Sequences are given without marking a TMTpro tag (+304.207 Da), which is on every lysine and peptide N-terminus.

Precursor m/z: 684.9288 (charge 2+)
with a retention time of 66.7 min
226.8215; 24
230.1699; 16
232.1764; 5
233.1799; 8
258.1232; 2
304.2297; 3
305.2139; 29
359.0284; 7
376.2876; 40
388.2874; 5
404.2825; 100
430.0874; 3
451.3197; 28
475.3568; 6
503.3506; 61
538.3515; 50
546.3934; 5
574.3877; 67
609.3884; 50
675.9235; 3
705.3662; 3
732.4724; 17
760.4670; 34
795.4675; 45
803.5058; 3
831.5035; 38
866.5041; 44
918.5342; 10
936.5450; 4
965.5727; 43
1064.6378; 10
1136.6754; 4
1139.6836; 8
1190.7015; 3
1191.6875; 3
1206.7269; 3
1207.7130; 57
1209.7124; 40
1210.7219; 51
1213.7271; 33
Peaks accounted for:
ion	m/z
int. AW	258.1232
whole tag	305.2139
a1	376.2876
b1	404.2825
y1	451.3197
a2	475.3568
b2	503.3506
y2	538.3515
a3	546.3934
b3	574.3877
y3	609.3884
parent-H2O²⁺	675.9235
a4	732.4724
b4	760.4670
y4	795.4675
a5	803.5058
b5	831.5035
y5	866.5041
b6	918.5342
y6	965.5727
Possible peptides:
1. VVAWASK (very strong)
Chemical formula: C52[13C]14H107N11[15N]4O15 | Monoisotopic mass: 1367.8422 Da | Matched intensity: 70% | Bonds covered: 6 of 6

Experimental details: Proteolysis: trypsin. What were the spectra measured on? Orbitrap Fusion Lumos.